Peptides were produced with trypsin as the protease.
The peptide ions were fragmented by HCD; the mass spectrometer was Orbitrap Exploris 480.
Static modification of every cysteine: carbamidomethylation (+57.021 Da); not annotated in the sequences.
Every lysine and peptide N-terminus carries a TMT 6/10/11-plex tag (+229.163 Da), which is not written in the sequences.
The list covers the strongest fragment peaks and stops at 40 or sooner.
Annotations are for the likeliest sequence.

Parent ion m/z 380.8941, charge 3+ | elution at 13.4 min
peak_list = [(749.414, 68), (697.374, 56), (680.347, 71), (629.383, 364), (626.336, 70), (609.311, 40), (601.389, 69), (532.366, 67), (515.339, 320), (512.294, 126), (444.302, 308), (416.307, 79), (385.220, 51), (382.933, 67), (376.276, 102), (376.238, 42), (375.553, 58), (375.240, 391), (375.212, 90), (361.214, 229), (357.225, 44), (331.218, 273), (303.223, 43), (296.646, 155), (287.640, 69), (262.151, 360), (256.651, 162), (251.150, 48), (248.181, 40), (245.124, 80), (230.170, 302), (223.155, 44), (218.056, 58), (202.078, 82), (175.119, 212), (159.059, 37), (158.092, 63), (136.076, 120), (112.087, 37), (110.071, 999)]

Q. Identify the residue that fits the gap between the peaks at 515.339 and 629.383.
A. The gap equals 114.044 and corresponds to asparagine (N), which has a residue mass of 114.043.

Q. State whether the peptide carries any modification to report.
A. None to report.

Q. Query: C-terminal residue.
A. That is arginine (R).

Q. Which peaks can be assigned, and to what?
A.
y1: 175.119
y2: 262.151
y4: 512.294
y4^2: 256.651
y5: 626.336
y6: 697.374
b1: 331.218
b2: 444.302
b3: 515.339
b4: 629.383
y1-NH3: 158.092
y2-NH3: 245.124
y3-H2O: 357.225
y5-NH3: 609.311
y6-NH3: 680.347
b5-NH3: 749.414
a1: 303.223
a2: 416.307
a4: 601.389
int HL-CO: 223.155
int HL: 251.150
immonium H: 110.071
immonium R-NH3: 112.087
tag ion: 230.170

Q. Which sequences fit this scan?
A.
1. TIANHLSR: 0.99

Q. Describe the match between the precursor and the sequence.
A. Theoretical m/z 380.8944; mass error -0.8 ppm.